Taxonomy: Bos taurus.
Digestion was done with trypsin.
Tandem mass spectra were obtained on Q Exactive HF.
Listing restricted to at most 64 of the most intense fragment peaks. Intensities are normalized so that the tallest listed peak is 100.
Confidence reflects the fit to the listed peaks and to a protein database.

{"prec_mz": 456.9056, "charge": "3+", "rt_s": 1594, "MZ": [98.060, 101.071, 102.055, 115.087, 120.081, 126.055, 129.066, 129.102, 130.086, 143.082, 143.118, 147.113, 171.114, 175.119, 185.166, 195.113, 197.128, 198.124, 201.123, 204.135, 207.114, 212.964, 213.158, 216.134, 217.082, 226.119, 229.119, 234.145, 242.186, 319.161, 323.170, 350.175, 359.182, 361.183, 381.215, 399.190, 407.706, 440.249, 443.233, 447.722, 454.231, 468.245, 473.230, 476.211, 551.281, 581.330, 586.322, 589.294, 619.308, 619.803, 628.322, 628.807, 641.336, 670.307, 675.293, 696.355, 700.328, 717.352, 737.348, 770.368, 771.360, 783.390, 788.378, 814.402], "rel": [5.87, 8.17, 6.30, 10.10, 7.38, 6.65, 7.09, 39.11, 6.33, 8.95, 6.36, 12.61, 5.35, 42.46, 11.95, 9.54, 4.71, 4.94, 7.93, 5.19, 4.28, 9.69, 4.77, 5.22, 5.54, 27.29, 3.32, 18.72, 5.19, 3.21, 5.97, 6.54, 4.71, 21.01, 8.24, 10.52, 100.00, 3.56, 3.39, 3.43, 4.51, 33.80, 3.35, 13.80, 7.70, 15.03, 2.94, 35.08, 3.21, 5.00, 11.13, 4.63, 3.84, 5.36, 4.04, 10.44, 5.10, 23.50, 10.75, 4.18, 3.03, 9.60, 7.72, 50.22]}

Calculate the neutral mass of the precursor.
1367.695 Da; that is (m/z − 1.00728) times 3.

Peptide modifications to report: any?
No, there is none to report.

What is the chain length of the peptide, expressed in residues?
Residue count: 12.

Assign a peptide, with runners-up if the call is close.
IKSEQSDLSFSK
Match probability: 0.99
Alternative assignments: none in contention

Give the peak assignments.
147.11 y1; 234.15 y2; 381.22 y3; 468.25 y4; 581.33 y5; 696.36 y6; 783.39 y7; 242.19 b2; 586.32 b5; 788.38 b7; 129.10 y1-H2O; 130.09 y1-NH3; 216.13 y2-H2O; 619.31 y11-H2O(2+); 619.80 y11-NH3(2+); 440.25 b4-H2O; 770.37 b7-H2O; 771.36 b7-NH3; 101.07 imm Q; 102.06 imm E; 120.08 imm F

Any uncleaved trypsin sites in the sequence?
The peptide has 1, after K2.

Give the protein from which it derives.
Beta-2-microglobulin (B2M, P01888), residues 66 to 77; it is shared, with other genes numbering 3.